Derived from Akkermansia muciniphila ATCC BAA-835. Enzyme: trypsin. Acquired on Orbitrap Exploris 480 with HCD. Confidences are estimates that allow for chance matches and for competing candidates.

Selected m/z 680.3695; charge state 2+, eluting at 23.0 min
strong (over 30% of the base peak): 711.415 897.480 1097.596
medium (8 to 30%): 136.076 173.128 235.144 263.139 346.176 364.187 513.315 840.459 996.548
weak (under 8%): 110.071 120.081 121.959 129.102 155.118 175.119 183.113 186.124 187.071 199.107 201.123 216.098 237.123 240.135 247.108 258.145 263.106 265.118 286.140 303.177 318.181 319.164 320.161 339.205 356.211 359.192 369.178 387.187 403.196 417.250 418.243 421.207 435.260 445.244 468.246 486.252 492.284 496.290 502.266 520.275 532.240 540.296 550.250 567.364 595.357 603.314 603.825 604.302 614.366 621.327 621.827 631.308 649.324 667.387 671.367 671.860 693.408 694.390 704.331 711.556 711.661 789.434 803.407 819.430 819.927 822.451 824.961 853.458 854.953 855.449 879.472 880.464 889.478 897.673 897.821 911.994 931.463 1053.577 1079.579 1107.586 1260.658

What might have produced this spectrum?
VYTVGEPTPLQR (0.99)

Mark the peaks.
y6 = 711.415 | y8 = 897.480 | y10 = 1097.596 | a2 = 235.144 | y9 = 996.548 | b3-H2O = 346.176 | b2 = 263.139 | b3 = 364.187 | imm. Y = 136.076 | y7 = 840.459 | int(TV-CO) = 173.128 | y4 = 513.315 | int(TV) = 201.123 | b4-H2O = 445.244 | y1 = 175.119 | b6-H2O = 631.308 | int(VGE) = 286.140 | int(YT) = 265.118 | y6 2+ = 356.211 | int(TVGE) = 387.187 | int(TVG) = 258.145 | y4-NH3 = 496.290 | y6-NH3 = 694.390 | int(YT-H2O) = 247.108 | y6-H2O = 693.408 | y7-H2O = 822.451 | y5 = 614.366 | y8-H2O = 879.472 | precursor-H2O 2+ = 671.367 | int(YTVG) = 421.207 | y11-H2O 2+ = 621.827 | int(GE) = 187.071 | y11 = 1260.658 | y2 = 303.177 | b5-H2O = 502.266 | int(TV-H2O) = 183.113 | a6 = 621.327 | int(TVG-H2O) = 240.135 | y10-H2O 2+ = 540.296 | int(PLQ) = 339.205 | b6 = 649.324 | int(YT-CO) = 237.123 | y10-H2O = 1079.579 | b5 = 520.275 | precursor-NH3 2+ = 671.860 | a5 = 492.284 | int(PT) = 199.107

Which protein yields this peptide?
threonine ammonia-lyase (Amuc_0585, B2UPE5), residues 38 to 49.

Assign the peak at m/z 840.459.
m/z 840.459 = y7; the last 7 residues (EPTPLQR), charge 1+.